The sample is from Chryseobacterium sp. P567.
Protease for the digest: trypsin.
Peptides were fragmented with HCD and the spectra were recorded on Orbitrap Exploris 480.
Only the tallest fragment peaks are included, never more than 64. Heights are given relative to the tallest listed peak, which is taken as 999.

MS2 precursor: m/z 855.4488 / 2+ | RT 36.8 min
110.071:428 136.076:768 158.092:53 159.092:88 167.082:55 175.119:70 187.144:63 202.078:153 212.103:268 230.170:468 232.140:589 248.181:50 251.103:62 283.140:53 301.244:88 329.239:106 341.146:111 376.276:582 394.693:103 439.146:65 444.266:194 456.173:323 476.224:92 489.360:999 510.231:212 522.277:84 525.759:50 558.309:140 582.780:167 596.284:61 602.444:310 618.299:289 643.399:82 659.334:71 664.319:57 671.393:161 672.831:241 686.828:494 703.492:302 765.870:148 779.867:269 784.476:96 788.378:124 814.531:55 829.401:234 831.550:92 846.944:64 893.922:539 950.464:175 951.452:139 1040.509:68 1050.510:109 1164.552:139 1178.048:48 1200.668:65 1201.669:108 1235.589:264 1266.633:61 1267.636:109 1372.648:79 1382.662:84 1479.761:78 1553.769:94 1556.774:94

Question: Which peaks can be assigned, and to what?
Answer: {"immonium Y": 136.08, "y(2)": 232.14, "intact tag": 230.17, "y(4)": 510.23, "b(2)": 444.27, "b(4)": 671.39, "b(3)": 558.31, "b(1)": 329.24, "b(5)": 784.48, "a(1)": 301.24, "a(4)": 643.40, "y(1)": 175.12, "b(9)": 1200.67, "precursor-NH3^2": 846.94, "y(11)": 1266.63, "y(1)-NH3": 158.09}

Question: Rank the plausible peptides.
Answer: (+229.16)-VDNIISTIDYN(+0.98)GR
Match probability: 0.98
Could also be: n/a

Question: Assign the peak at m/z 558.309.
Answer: The peak at m/z 558.309 comes from b(3), that is, the first 3 residues (VDN), charge 1+.

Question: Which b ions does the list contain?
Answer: b1, b2, b3, b4, b5 and b9.